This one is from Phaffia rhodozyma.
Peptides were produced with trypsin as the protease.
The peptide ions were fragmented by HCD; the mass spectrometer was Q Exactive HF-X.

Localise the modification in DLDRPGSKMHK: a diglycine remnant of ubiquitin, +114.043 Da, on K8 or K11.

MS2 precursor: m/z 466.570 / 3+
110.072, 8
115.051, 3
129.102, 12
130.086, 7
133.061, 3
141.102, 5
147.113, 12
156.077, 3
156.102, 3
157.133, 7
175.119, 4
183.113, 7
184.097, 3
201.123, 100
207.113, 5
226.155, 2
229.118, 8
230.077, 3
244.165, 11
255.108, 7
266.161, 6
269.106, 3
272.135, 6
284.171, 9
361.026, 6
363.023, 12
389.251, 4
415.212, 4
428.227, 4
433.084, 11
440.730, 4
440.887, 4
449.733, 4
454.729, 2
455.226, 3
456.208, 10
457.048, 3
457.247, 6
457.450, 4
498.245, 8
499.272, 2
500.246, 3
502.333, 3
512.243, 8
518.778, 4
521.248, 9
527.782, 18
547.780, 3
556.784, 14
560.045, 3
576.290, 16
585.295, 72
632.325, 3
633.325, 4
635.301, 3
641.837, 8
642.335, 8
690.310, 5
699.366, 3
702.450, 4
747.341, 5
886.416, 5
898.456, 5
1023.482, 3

So it is K8: DLDRPGSK(gg)MHK. Compatible with y(1) at 147.113, y(2) at 284.171 and y(3) at 415.212: K8. Not compatible: K11.

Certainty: secure
Fragment matches: 110.072: H immonium; 129.102: y(1)-H2O; 130.086: y(1)-NH3; 147.113: y(1); 201.123: a(2); 229.118: b(2); 266.161: y(2)-H2O; 269.106: internal-MH; 272.135: internal-DR; 284.171: y(2); 415.212: y(3); 428.227: y(10)³⁺; 440.730: y(7)-H2O²⁺; 449.733: y(7)²⁺; 500.246: b(4); 518.778: y(8)-H2O²⁺; 527.782: y(8)²⁺; 576.290: y(9)-H2O²⁺; 585.295: y(9)²⁺; 633.325: y(10)-NH3²⁺; 641.837: y(10)²⁺; 642.335: y(10)²⁺ 13C; 898.456: y(7)